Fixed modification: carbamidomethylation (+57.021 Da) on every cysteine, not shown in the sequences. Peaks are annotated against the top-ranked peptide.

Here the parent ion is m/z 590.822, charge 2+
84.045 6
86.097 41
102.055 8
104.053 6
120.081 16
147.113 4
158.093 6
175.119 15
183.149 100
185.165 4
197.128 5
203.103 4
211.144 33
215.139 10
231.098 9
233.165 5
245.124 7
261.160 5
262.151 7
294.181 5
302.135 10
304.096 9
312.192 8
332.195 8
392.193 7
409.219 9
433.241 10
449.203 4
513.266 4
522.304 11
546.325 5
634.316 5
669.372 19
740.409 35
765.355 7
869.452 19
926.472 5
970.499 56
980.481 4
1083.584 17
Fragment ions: y1 +R 175.12, y2 +S 262.15, y3 +F 409.22, y4 +L 522.30, y5 +F 669.37, y6 +A 740.41, y7 +E 869.45, y8 +T 970.50, y9 +L 1083.58, b2 +PL 211.14, b3 +T 312.19, y1-17 158.09, y2-17 245.12, y3-17 392.19, b3-18 294.18, a2 183.15, internal LT-18 197.13, internal TE-28 203.10, internal LT 215.14, internal TE 231.10, internal FL-28 233.17, internal FL 261.16, internal TEA 302.14, internal AFL 332.20, internal TEAF 449.20, E-18 immonium 84.05, L/I immonium 86.10, E immonium 102.06, F immonium 120.08
Possible identities:
  PLTEAFLFSR, probability 99%
Molecular formula: C56H85N13O15
Intensity explained: 89%
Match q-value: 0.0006
Taxon: Staphylococcus aureus
Peptide ends: one end was not made by the enzyme
Residues whose order the peaks leave open: none

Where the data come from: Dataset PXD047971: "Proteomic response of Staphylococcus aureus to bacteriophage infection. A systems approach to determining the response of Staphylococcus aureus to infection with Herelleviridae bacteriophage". The biological source of the sample is Staphylococcus aureus. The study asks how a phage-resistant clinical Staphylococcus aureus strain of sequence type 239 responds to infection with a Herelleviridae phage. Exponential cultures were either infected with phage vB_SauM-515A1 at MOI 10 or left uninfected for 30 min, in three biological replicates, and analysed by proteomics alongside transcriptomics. The sample: strain: SA191REV (sequence type 239); material: cells; medium: LB. The peptides result from digestion with trypsin. The spectra were recorded on Q Exactive HF.